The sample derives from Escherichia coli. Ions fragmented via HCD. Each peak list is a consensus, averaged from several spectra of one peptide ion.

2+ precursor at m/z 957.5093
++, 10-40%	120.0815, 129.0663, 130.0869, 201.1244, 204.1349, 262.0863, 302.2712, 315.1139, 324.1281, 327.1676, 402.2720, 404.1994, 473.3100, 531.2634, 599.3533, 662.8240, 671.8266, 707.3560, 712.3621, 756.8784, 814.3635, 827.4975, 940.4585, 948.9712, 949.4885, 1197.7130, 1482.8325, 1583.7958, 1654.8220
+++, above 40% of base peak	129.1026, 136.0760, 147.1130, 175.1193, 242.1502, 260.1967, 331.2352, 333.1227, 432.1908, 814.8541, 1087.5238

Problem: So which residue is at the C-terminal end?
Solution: K (lysine).

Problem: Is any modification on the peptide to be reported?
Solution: Yes, as follows: carbamidomethylation on C1.

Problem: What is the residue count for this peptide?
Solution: Residue count: 19.

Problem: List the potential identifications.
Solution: C(+57.02)TAVVADVRDPASVAAAIK
Probability correct: 99%

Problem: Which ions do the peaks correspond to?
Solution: 147.1130 = y1, 260.1967 = y2, 331.2352 = y3, 402.2720 = y4, 473.3100 = y5, 827.4975 = y9, 599.3533 = y12^2+, 1482.8325 = y15, 262.0863 = b2, 333.1227 = b3, 432.1908 = b4, 531.2634 = b5, 1087.5238 = b10, 671.8266 = b13^2+, 756.8784 = b15^2+, 1583.7958 = b16, 1654.8220 = b17, 129.1026 = y1-H2O, 130.0869 = y1-NH3, 315.1139 = b3-H2O, 662.8240 = b13-H2O^2+, 712.3621 = b14-H2O^2+, 404.1994 = a4, 242.1502 = VAA internal

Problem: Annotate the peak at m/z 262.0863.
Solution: m/z 262.0863 is assigned as b2, that is, the first 2 residues (CT), charge 1+.

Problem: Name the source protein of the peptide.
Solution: Oxidoreductase UcpA (ucpA, P37440), residues 56 to 74.

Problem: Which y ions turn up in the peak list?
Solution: y1, y2, y3, y4, y5, y9, y12 and y15.